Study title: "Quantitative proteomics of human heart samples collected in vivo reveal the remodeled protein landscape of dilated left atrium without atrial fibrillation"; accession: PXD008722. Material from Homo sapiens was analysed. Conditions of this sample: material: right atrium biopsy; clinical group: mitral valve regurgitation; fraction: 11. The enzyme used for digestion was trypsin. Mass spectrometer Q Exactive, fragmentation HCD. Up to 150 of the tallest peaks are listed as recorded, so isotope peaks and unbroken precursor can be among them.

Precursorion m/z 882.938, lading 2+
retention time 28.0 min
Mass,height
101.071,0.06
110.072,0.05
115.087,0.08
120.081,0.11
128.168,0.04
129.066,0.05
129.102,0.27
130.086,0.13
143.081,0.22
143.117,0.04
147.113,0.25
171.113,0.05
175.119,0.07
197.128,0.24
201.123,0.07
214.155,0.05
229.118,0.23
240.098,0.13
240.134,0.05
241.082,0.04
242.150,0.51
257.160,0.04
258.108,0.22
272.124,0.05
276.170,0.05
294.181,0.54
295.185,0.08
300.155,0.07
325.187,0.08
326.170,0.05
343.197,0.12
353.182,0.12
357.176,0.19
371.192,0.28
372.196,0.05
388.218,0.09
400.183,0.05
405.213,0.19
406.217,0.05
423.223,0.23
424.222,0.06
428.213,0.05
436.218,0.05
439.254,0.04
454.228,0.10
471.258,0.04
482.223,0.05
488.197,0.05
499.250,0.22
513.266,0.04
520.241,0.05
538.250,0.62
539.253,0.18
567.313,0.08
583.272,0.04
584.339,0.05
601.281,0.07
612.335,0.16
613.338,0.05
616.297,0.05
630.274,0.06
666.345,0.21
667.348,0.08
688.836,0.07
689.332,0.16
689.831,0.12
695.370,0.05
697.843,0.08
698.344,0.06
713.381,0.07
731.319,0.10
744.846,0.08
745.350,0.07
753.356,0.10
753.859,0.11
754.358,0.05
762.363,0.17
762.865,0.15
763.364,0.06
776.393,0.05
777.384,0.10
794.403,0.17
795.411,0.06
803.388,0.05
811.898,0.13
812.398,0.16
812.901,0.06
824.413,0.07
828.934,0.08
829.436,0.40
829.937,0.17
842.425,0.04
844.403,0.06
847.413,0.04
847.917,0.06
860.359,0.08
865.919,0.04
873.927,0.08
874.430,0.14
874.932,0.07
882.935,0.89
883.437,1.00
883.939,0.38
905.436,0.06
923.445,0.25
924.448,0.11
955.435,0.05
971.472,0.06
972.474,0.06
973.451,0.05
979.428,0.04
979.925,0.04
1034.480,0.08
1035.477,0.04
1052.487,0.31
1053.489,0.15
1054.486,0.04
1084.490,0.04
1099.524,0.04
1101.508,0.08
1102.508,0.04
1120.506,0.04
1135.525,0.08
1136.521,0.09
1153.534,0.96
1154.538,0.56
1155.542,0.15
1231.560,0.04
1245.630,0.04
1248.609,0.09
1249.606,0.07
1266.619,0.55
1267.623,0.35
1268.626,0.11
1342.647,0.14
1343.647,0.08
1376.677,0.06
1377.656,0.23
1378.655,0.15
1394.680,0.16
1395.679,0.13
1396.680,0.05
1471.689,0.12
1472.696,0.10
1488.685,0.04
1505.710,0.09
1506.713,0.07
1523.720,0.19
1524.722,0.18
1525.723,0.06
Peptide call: AAVEQLTEEQKN(deam)EFK [very high, 99%]
Molecular formula: C76H121N19O29 | Theoretical neutral mass: 1763.8578 Da | Explained intensity: 85% | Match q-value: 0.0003 | From protein: Troponin C, slow skeletal and cardiac muscles (TNNC1, P63316) | Order not shown by the fragments: none
Assigned peaks: 147.113 y1 | 294.181 y2 | 423.223 y3 | 538.250 y4 | 666.345 y5 | 794.403 y6 | 923.445 y7 | 1052.487 y8 | 1153.534 y9 | 1266.619 y10 | 1394.680 y11 | 697.843 y11++ | 1523.720 y12 | 762.363 y12++ | 811.898 y13++ | 847.413 y14++ | 143.081 b2 | 242.150 b3 | 371.192 b4 | 499.250 b5 | 612.335 b6 | 713.381 b7 | 842.425 b8 | 971.472 b9 | 1099.524 b10 | 1342.647 b12 | 1471.689 b13 | 129.102 y1-H2O | 130.086 y1-NH3 | 276.170 y2-H2O | 405.213 y3-H2O | 520.241 y4-H2O | 776.393 y6-H2O | 777.384 y6-NH3 | 905.436 y7-H2O | 1034.480 y8-H2O | 1135.525 y9-H2O | 1248.609 y10-H2O | 1376.677 y11-H2O | 1377.656 y11-NH3 | 688.836 y11-H2O++ | 689.332 y11-NH3++ | 1505.710 y12-H2O | 753.356 y12-H2O++ | 803.388 y13-NH3++ | 353.182 b4-H2O | 482.223 b5-NH3 | 695.370 b7-H2O | 824.413 b8-H2O | 115.087 a2 | 214.155 a3 | 343.197 a4 | 471.258 a5 | 584.339 a6 | 873.927 precursor-H2O++ | 874.430 precursor-NH3++ | 882.935 precursor++ | 143.117 int(AV-CO) | 171.113 int(AV) | 201.123 int(VE-CO) | 229.118 int(VE) | 240.098 int(EQ-H2O) | 257.160 int(QK) | 258.108 int(EQ) | 300.155 int(AVE) | 357.176 int(VEQ) | 428.213 int(AVEQ) | 488.197 int(TEEQ) | 101.071 Q immonium | 120.081 F immonium | 295.185 y2 13C | 372.196 b4 13C | 406.217 y3-H2O 13C | 424.222 y3 13C | 539.253 y4 13C | 613.338 b6 13C | 667.348 y5 13C | 689.831 y11-NH3++ 13C | 698.344 y11++ 13C | 753.859 y12-H2O++ 13C | 754.358 y12-H2O++ 13C2 | 762.865 y12++ 13C | 763.364 y12++ 13C2 | 795.411 y6 13C | 812.398 y13++ 13C | 812.901 y13++ 13C2 | 847.917 y14++ 13C | 874.932 precursor-NH3++ 13C | 883.437 precursor++ 13C | 883.939 precursor++ 13C2 | 924.448 y7 13C | 972.474 b9 13C | 1035.477 y8-H2O 13C | 1053.489 y8 13C | 1054.486 y8 13C2 | 1136.521 y9-H2O 13C | 1154.538 y9 13C | 1155.542 y9 13C2 | 1249.606 y10-H2O 13C | 1267.623 y10 13C | 1268.626 y10 13C2 | 1343.647 b12 13C | 1378.655 y11-NH3 13C | 1395.679 y11 13C | 1396.680 y11 13C2 | 1472.696 b13 13C | 1506.713 y12-H2O 13C | 1524.722 y12 13C | 1525.723 y12 13C2